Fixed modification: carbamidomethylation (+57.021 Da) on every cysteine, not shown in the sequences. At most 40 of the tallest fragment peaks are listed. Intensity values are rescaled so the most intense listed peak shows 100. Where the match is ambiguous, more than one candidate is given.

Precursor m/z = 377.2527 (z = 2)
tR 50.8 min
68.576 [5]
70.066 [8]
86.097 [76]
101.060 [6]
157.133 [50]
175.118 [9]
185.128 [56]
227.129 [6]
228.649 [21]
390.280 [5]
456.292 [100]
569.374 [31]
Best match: ALLPALR
Conf.: 0.90
Runners-up: none
Mods: none; Chemical formula: C35H64N10O8; Cleavages seen: 3 of 6
Marked peaks:
70.066 immonium P
86.097 immonium L/I
157.133 a2
175.118 y1
185.128 b2
228.649 y4 2+
456.292 y4
569.374 y5

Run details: Sample: Amycolatopsis mediterranei S699. Recorded for this sample: material: cells. The peptides result from digestion with trypsin. Spectrometer: Q Exactive.